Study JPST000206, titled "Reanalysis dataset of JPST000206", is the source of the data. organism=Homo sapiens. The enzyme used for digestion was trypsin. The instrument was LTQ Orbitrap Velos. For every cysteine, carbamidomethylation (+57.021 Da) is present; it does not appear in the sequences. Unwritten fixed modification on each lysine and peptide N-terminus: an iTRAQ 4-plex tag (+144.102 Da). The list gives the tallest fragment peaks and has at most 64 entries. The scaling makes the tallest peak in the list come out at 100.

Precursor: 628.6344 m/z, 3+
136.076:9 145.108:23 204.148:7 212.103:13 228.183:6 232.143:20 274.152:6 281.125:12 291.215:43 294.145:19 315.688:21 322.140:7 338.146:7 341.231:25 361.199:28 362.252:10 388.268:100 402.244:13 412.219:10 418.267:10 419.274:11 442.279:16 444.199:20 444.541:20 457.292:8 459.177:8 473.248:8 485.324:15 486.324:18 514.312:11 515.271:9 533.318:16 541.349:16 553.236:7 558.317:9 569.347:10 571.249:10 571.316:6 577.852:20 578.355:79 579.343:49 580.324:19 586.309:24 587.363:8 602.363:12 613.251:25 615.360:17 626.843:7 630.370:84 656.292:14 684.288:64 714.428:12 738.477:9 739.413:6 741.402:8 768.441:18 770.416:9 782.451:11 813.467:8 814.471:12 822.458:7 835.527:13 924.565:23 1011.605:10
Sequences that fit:
  FS(+79.97)PGAPGGSGSQPNQK - very likely, 90%
Modified residues: phosphorylation on S2
Molecular formula: C72[13C]6H123N22[15N]2O28P
Monoisotopic mass: 1882.8818 Da
Share of listed intensity explained: 32%
Backbone bonds with an ion: 7 of 15
Source protein: Zyxin (ZYX, Q15942)
Precursor neutral mass: 1882.881 Da
Order not shown by the fragments: F1-S2, P3-G4, P6-Q12
Fragment ions:
136.076 9 ?
145.108 23 ?
204.148 7 ?
212.103 13 PGG internal
228.183 6 ?
232.143 20 ?
274.152 6 ?
281.125 12 ?
291.215 43 y1
294.145 19 ?
315.688 21 y4²⁺
322.140 7 ?
338.146 7 ?
341.231 25 ?
361.199 28 b2-H3PO4
362.252 10 ?
388.268 100 ?
402.244 13 y2-NH3
412.219 10 ?
418.267 10 ?
419.274 11 y2
442.279 16 ?
444.199 20 ?
444.541 20 ?
457.292 8 ?
459.177 8 b2
473.248 8 ?
485.324 15 ?
486.324 18 ?
514.312 11 ?
515.271 9 b4-H3PO4
533.318 16 y3
541.349 16 ?
553.236 7 ?
558.317 9 ?
569.347 10 ?
571.249 10 ?
571.316 6 ?
577.852 20 ?
578.355 79 ?
579.343 49 ?
580.324 19 ?
586.309 24 b5-H3PO4
587.363 8 ?
602.363 12 ?
613.251 25 b4
615.360 17 ?
626.843 7 ?
630.370 84 y4
656.292 14 a5
684.288 64 b5
714.428 12 ?
738.477 9 ?
739.413 6 ?
741.402 8 y5-NH3
768.441 18 ?
770.416 9 ?
782.451 11 ?
813.467 8 ?
814.471 12 ?
822.458 7 ?
835.527 13 ?
924.565 23 ?
1011.605 10 ?